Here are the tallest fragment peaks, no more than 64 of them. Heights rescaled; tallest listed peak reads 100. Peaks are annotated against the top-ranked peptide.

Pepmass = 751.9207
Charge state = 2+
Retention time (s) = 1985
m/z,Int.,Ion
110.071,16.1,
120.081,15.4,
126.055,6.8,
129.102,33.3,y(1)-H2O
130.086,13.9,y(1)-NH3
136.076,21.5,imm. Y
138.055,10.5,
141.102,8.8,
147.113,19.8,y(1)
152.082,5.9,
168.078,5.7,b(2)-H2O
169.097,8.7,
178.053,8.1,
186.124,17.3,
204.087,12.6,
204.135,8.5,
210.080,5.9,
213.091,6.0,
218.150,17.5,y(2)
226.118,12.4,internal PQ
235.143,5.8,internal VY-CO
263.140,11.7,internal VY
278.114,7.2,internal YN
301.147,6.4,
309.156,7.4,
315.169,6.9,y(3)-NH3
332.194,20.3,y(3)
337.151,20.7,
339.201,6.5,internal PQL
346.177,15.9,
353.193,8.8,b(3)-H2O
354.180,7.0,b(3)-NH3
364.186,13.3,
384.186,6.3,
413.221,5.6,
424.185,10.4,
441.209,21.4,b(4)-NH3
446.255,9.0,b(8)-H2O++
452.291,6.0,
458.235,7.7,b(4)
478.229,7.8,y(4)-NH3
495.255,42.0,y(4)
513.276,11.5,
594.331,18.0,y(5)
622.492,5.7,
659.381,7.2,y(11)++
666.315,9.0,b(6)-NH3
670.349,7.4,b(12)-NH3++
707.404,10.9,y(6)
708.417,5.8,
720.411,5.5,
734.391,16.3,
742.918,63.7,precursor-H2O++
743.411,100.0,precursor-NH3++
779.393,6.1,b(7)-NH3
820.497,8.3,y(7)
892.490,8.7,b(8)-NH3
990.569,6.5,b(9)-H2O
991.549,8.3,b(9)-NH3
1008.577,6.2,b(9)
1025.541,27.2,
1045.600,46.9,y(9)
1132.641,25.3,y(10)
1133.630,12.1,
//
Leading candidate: QGK[+57.0215]SPQLLVYNAK (likely, 70%); another sequence or form (long shot, 30%)

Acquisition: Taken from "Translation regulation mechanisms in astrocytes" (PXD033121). Source organism: Mus musculus. Proteins were digested with trypsin. The fragmentation method was HCD, and the measurements were made on Q Exactive HF.